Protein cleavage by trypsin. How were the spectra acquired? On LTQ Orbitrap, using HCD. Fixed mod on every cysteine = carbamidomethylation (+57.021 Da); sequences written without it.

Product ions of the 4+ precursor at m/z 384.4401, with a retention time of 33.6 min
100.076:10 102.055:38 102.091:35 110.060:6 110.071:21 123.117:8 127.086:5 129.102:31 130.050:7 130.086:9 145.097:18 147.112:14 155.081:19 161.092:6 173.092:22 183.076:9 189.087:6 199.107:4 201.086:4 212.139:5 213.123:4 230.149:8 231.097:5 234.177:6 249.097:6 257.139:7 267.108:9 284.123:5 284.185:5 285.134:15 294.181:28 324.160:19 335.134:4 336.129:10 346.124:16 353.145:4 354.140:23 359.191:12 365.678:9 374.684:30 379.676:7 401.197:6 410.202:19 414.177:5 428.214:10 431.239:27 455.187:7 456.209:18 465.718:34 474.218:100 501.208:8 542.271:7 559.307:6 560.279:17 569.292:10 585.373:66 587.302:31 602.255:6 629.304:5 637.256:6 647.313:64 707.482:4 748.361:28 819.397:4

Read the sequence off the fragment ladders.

The 4+ precursor at m/z 384.4401 corresponds to a neutral mass of 1533.731 Da.

y ladder, starting at 19.018 for water plus a proton, read from the C-terminus:
y1 147.112: +128.094 = K
y2 294.181: +147.069 = F
y3 431.239: +137.058 = H
y4 560.279: +129.040 = E
y5 647.313: +87.034 = S
y6 748.361: +101.048 = T
y7 819.397: +71.036 = A
Step from the last y ion to MH+: 715.34 = an open gap

b ions, from the N-terminus, starting at a proton (1.007):
b2 230.149: +229.142 = tentatively K + T, order unknown
b3 359.191: +129.042 = E
b4 474.218: +115.027 = D
b5 587.302: +113.084 = L/I

Given the precursor mass, the b ion at 587.302 and the y ion at 819.397 break bonds that are 129.05 apart: E

Result: [gap 229.142]EDLEATSEHFK, incomplete where a mass is shown. I and L are not distinguished.

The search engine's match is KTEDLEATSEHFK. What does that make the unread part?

229.142 Da is KT, whose residues add up to 229.143.
The whole peptide comes to 1533.731 Da, against 1533.731 measured.

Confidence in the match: almost certain, 99%
What each peak is:
102.055: immonium E
110.071: immonium H
129.102: y1-H2O
130.086: y1-NH3
145.097: int AT-CO
147.112: y1
155.081: int AT-H2O
161.092: int TS-CO
173.092: int AT
183.076: int EA-H2O
189.087: int TS
201.086: int EA
212.139: b2-H2O
213.123: b2-NH3
230.149: b2
231.097: int TE
249.097: int EH-H2O
257.139: int HF-CO
267.108: int EH
285.134: int HF
294.181: y2
324.160: y5(2+)
336.129: int SEH-H2O
346.124: int TED
354.140: int SEH
359.191: b3
365.678: y6-H2O(2+)
374.684: y6(2+)
401.197: y7-H2O(2+)
410.202: y7(2+)
414.177: int EHF
431.239: y3
455.187: int TSEH
456.209: b4-H2O
465.718: y8-H2O(2+)
474.218: b4
501.208: int SEHF
542.271: y4-H2O
559.307: a5
560.279: y4
569.292: b5-H2O
587.302: b5
629.304: y5-H2O
647.313: y5
748.361: y6
819.397: y7